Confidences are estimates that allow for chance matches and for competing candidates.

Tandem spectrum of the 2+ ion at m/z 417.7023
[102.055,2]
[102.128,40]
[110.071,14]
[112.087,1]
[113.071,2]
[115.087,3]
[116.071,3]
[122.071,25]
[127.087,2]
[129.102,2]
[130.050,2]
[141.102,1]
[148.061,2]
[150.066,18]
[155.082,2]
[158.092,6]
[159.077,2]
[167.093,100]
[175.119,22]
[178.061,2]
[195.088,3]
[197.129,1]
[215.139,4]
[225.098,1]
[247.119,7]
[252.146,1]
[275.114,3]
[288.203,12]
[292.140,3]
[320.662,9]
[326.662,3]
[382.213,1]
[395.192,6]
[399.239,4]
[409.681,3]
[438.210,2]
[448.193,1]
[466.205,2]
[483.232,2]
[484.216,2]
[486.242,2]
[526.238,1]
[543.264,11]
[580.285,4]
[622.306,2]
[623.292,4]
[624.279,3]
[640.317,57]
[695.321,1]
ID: [+57.0215]-HPGSSHR
Estimated confidence: 50%
Runners-up: H[+57.0215]PGSSHR - 40%
Same sequence; the site is what is uncertain.
Protein: Filaggrin (FLG, P20930); Position in protein: 3901-3907
Ion assignments for the first candidate:
167.093,a1
640.317,y6
175.119,y1
110.071,imm(H)
543.264,y5
320.662,y6^2
158.092,y1-NH3
623.292,y6-NH3
195.088,b1
292.140,b2
466.205,int(PGSSH)
486.242,y4
127.087,int(PG-CO)
155.082,int(PG)
622.306,y6-H2O
112.087,imm(R-NH3)
526.238,y5-NH3
225.098,int(SH)

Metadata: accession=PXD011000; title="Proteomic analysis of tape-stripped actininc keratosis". The biological material was derived from Homo sapiens. Conditions of this sample: material: skin stratum corneum (tape strip); clinical group: actinic keratosis lesion. Enzyme: trypsin. How were the spectra acquired? On Q Exactive, using HCD.